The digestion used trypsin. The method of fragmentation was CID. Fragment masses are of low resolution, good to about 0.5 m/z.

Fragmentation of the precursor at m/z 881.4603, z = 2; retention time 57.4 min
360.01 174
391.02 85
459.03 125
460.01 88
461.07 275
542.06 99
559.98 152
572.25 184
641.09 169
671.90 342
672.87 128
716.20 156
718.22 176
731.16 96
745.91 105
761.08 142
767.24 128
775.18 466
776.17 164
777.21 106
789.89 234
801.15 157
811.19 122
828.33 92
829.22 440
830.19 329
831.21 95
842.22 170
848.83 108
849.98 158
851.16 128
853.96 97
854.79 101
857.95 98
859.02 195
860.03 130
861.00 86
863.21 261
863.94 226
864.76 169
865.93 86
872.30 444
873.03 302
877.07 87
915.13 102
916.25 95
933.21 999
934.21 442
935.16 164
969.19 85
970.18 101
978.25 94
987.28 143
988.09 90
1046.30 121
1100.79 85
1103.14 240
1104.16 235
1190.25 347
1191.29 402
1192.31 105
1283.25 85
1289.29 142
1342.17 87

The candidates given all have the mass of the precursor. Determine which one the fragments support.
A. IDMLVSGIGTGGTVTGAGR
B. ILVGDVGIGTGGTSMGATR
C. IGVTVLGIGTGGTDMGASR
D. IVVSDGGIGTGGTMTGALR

Option A. Matched b and y ions per candidate: 15 for A, 1 for B, 1 for C and 3 for D.

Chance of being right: 99%
Annotated peaks: 461.07 is y5 | 718.22 is y8 | 775.18 is y9 | 933.21 is y11 | 1046.30 is y12 | 1190.25 is y14 | 767.24 is y17^2 | 572.25 is b5 | 716.20 is b7 | 829.22 is b8 | 987.28 is b10 | 641.09 is b6-18 | 811.19 is b8-18 | 360.01 is y4 or b3 | 872.30 is precursor-18^2 | 776.17 is y9+i | 934.21 is y11+i | 988.09 is b10+i